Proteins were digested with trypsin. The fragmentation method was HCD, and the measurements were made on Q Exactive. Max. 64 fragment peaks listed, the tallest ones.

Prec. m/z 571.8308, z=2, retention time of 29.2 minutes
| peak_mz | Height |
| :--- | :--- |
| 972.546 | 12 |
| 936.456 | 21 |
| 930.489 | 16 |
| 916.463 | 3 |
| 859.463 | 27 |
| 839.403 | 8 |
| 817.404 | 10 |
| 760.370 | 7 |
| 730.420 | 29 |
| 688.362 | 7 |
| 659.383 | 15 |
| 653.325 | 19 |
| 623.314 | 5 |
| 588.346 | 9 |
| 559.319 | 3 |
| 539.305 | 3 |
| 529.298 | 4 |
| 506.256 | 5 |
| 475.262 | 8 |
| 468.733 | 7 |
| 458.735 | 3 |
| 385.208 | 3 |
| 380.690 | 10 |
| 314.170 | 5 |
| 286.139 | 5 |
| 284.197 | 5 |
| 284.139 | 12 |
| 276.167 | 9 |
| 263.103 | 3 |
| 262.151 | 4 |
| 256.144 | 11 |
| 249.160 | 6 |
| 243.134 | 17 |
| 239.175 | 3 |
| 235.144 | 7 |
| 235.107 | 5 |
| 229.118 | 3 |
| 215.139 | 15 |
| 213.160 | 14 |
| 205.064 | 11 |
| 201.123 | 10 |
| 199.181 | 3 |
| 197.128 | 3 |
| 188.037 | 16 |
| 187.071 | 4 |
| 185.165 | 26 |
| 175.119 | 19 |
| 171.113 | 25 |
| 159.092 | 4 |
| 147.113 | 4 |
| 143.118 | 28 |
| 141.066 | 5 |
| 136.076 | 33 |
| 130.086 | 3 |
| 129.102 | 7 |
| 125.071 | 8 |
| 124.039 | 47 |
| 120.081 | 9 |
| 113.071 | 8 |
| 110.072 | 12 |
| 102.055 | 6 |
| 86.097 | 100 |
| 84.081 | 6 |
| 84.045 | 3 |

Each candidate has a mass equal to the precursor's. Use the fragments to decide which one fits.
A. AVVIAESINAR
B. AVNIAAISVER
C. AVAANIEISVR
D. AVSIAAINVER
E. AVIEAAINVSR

It is E, AVIEAAINVSR. Matched b and y ions: 3 for A, 3 for B, 3 for C, 3 for D and 10 for E.

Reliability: 0.99
Peak identities: 175.119: y1, 262.151: y2, 475.262: y4, 588.346: y5, 659.383: y6, 730.420: y7, 859.463: y8, 972.546: y9, 171.113: b2, 284.197: b3, 143.118: a2, 314.170: IEA internal, 385.208: IEAA internal, 84.045: imm(E-H2O), 86.097: imm(L/I), 102.055: imm(E)